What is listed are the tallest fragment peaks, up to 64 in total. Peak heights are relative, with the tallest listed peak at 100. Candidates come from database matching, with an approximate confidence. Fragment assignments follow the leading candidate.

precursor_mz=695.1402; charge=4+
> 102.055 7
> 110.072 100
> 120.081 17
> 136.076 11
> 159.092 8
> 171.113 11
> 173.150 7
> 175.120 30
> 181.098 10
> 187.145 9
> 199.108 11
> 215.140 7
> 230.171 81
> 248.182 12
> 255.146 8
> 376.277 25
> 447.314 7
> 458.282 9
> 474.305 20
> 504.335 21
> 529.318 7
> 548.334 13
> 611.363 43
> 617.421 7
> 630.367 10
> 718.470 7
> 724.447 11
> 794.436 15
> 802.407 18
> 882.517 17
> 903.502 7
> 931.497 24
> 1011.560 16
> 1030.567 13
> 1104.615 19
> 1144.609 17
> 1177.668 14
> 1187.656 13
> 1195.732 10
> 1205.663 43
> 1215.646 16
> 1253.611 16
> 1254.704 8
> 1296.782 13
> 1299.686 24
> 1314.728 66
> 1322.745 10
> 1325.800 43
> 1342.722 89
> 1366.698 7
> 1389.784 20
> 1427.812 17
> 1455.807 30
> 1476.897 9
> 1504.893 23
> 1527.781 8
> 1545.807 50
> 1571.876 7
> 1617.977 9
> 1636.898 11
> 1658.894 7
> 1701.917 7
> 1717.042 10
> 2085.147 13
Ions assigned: 175.120 (y1); 474.305 (y4); 611.363 (y5); 724.447 (y6); 882.517 (y8); 1011.560 (y9); 1322.745 (y12); 458.282 (b2); 1104.615 (b5); 1205.663 (b6); 1342.722 (b7); 1455.807 (b8); 1187.656 (b6-18); 1177.668 (a6); 1314.728 (a7); 1427.812 (a8); 102.055 (imm E); 110.072 (imm H); 230.171 (cleaved tag)
Top hit: [TMT6plex]-VEEC[Carbamidomethyl]K[TMT6plex]THLPTIESAIHSVLR, 0.99
Modifications: a TMT 6/10/11-plex tag on the N-terminus, carbamidomethylation on C4 and a TMT 6/10/11-plex tag on K5
Elemental formula: C116[13C]8H207N31[15N]2O36S
Calculated mass: 2776.5311 Da
Mass error: +0.2 ppm
Explained intensity: 51%
Bonds covered: 11 of 19
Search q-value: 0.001
Taxon: Homo sapiens

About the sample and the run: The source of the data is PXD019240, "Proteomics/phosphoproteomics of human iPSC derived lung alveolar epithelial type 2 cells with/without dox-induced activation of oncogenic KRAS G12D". This one is from Homo sapiens. Sample conditions: strain: iPSC line with NKX2-1 GFP and SFTPC tdTomato reporters; material: iPSC-derived alveolar epithelial type 2 cells; genotype: doxycycline-inducible KRAS G12D in AAVS1; extract: whole proteome; tmt mix: doxycycline vs vehicle. The protein sample was treated with trypsin for digestion. The peptides were measured on Q Exactive HF-X. Peaks come from MaxQuant's processed lists, in which most multiply charged fragments are given as 1+.